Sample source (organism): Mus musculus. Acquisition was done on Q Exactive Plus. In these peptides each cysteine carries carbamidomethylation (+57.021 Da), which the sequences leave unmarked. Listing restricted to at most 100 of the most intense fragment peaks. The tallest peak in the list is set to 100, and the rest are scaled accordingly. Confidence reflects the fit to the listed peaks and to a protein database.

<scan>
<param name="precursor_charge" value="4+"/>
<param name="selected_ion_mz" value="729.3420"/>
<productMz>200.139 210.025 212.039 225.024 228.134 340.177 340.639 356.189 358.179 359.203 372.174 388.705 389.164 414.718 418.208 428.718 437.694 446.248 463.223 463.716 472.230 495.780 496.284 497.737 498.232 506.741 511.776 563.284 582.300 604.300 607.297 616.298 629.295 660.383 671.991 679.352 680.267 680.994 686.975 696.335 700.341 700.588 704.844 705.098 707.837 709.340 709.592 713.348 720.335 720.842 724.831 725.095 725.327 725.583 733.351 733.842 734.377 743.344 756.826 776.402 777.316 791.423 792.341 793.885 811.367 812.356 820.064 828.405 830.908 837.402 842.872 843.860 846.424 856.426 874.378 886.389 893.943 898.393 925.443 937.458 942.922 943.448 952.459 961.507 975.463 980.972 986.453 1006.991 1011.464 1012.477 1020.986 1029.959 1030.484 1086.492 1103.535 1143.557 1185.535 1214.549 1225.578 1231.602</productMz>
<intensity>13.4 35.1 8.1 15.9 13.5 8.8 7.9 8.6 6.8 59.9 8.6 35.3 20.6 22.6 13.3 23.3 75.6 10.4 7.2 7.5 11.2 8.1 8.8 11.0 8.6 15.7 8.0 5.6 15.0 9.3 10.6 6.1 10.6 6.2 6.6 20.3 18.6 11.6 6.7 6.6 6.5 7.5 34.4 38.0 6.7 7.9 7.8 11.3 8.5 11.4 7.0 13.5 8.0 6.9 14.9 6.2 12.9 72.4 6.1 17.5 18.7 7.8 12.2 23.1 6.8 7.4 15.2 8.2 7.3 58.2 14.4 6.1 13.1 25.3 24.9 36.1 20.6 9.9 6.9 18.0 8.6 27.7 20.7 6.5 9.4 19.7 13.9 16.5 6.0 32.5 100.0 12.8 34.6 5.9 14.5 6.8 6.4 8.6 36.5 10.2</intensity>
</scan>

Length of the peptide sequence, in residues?
The peptide is 28 residues long.

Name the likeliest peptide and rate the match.
#1 GGSRPSSNLSSLSTASEREHPPPGS[+79.9663]PSR, 0.98

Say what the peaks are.
1020.986,b20(2+)
437.694,y8(2+)
743.344,b8
359.203,y3
837.402,y16-H3PO4(2+)
705.098,p-H3PO4(4+)+i
886.389,y16(2+)
388.705,y8-H3PO4(2+)
1030.484,b11
704.844,p-H3PO4(4+)
1012.477,b11-H2O
943.448,b10
856.426,b9
874.378,y8
428.718,b9(2+)
793.885,y15-H3PO4(2+)
952.459,b19(2+)
389.164,y7(2+)
893.943,y17-H3PO4(2+)
679.352,y7-H3PO4
980.972,y19-H3PO4(2+)
777.316,y7
680.267,y6
937.458,y18-H3PO4(2+)
776.402,y8-H3PO4
225.024,internal GS[+79.9663]
506.741,b11-H2O(2+)
582.300,y6-H3PO4
842.872,y15(2+)
986.453,y18(2+)
725.095,p-NH3(4+)
228.134,internal NL
200.139,internal NL-CO
1029.959,y19(2+)
792.341,y14(2+)
680.994,b20(3+)
713.348,b21(3+)
472.230,b10(2+)
629.295,b7
607.297,b13-NH3(2+)
340.177,b4-H2O
372.174,b8(2+)
942.922,y17(2+)
725.327,b8-H2O
340.639,y6(2+)
463.716,b10-NH3(2+)
463.223,b10-H2O(2+)
724.831,p-H2O(4+)
925.443,b10-H2O
1143.557,b12
358.179,b4
686.975,y19(3+)
707.837,y13-H3PO4(2+)
756.826,y13(2+)
1011.464,y9
1086.492,y20(2+)
563.284,b12-H2O(2+)

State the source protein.
Bromodomain-containing protein 9 (Brd9, Q3UQU0), residues 541 to 568.

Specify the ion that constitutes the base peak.
Assignment for m/z 1020.986: b20(2+), i.e. the first 20 residues (GGSRPSSNLSSLSTASEREH), charge 2+.

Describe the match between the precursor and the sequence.
The error is +0.8 ppm, given a calculated m/z of 729.3414.